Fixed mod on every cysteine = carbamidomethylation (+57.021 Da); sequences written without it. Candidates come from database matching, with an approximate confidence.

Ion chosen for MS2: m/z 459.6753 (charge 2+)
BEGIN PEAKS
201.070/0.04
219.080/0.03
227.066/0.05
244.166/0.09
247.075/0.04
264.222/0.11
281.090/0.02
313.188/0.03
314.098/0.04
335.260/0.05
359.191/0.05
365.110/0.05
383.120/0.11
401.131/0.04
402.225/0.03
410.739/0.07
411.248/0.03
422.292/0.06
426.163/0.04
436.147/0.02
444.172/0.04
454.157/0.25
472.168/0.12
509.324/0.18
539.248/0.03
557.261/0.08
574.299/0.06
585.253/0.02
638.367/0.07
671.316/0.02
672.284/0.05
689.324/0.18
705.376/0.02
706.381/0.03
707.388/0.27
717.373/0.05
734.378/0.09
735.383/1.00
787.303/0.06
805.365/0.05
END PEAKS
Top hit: MDNFS[+79.9663]PK
Certainty: 90%
Modifications: phosphorylation on S5
Molecular formula: C36H56N9O15PS
Mass error: +0.7 ppm
Explained intensity: 15%
Bonds covered: 3 of 6
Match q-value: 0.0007
Protein: E3 ubiquitin-protein ligase Topors (TOPORS, Q9NS56)
Location: 77-83
Protein's organism: Homo sapiens
Residues the ladder does not order: N3-S5, P6-K7
Ions assigned: 219.080 = a2+ | 244.166 = y2+ | 247.075 = b2+ | 313.188 = y3-H3PO4+ | 574.299 = y5-H3PO4+ | 672.284 = y5+ | 689.324 = y6-H3PO4+ | 787.303 = y6+

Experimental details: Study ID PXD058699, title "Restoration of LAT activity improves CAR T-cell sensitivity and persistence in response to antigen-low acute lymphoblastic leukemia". The sample comes from Homo sapiens. Sample details: strain: Jurkat (CD22BBz CAR clone) co-incubated with NALM6; material: cells; time: 15 min co-incubation; extract: phosphopeptides (TiO2 and Fe-NTA enrichment); fraction: high pH fraction 6. Digestion enzyme: trypsin. Recorded with HCD fragmentation (instrument: Q Exactive HF-X).